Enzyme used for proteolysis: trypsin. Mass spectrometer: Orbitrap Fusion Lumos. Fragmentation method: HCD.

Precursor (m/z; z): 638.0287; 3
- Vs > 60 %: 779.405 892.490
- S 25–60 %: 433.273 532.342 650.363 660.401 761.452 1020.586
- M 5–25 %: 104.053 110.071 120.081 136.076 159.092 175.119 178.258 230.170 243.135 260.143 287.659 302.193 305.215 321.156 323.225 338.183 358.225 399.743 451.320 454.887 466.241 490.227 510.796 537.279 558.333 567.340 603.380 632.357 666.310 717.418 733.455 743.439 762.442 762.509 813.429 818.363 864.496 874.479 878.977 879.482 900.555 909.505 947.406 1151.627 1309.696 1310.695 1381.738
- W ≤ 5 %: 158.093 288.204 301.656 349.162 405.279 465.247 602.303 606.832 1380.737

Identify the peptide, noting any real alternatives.
* QVAGTMK[TMTpro]LELAQYR, confident

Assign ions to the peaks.
immonium M 104.053, immonium Y 136.076, y1-NH3 158.093, y1 175.119, internal LE 243.135, whole tag 305.215, y2-NH3 321.156, y2 338.183, y3 466.241, b7++ 510.796, y4 537.279, b8-H2O++ 558.333, b8++ 567.340, parent-NH3+++ 632.357, y5 650.363, y6 779.405, y7-H2O 874.479, y7 892.490, b7 1020.586

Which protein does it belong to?
ATP synthase F(1) complex subunit alpha, mitochondrial (Atp5f1a, Q03265), residues 428 to 441.

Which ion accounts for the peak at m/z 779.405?
The m/z 779.405 peak is y6, meaning the last 6 residues (ELAQYR), charge 1+.

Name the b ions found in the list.
b7 and b8.